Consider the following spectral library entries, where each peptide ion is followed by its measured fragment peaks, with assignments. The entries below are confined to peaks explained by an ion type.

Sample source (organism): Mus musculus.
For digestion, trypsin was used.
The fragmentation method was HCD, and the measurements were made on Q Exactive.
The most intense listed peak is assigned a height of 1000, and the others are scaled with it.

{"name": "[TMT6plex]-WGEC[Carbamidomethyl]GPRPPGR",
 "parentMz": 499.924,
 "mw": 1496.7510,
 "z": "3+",
 "peak_mz": [230.170, 175.119, 426.245, 133.043, 102.055, 602.312, 158.092, 112.087, 448.729, 159.091, 473.272, 1065.487, 541.761, 662.371, 329.192],
 "abundance": [1000, 938, 429, 321, 264, 255, 204, 199, 143, 128, 123, 106, 100, 98, 98],
 "annotation": ["intact tag", "y1", "y4", "imm(C(cam))", "imm(E)", "b3", "y1-NH3", "imm(R-NH3)", "y8(2+)", "imm(W)", "b2", "y10-NH3", "y10(2+)", "y6-NH3", "y3"]}
Probability: 99%